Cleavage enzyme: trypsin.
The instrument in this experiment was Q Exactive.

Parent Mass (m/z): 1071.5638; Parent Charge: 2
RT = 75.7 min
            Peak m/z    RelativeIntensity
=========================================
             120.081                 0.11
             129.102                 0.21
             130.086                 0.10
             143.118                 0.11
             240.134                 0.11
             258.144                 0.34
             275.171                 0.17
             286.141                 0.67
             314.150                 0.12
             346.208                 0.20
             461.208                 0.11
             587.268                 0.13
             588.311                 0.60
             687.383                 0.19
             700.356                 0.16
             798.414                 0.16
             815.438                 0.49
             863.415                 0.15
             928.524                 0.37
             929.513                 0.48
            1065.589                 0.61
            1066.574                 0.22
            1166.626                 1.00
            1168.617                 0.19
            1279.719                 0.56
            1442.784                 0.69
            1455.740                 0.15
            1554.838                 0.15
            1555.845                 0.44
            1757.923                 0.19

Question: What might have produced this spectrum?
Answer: GLDVDSLYITHIQVNQAQK - 99%

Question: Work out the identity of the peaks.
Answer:
| m/z | ion |
|---|---|
| 275.171 | y_2 |
| 346.208 | y_3 |
| 588.311 | y_5 |
| 687.383 | y_6 |
| 815.438 | y_7 |
| 928.524 | y_8 |
| 1065.589 | y_9 |
| 1166.626 | y_10 |
| 1279.719 | y_11 |
| 1442.784 | y_12 |
| 1555.845 | y_13 |
| 1757.923 | y_15 |
| 286.141 | b_3 |
| 587.268 | b_6 |
| 700.356 | b_7 |
| 863.415 | b_8 |
| 1455.740 | b_13 |
| 1554.838 | b_14 |
| 129.102 | y_1-18 |
| 130.086 | y_1-17 |
| 798.414 | y_7-17 |
| 143.118 | a_2 |
| 258.144 | a_3 |

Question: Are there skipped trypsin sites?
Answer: None were missed.

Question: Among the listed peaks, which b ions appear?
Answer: b3, b6, b7, b8, b13 and b14.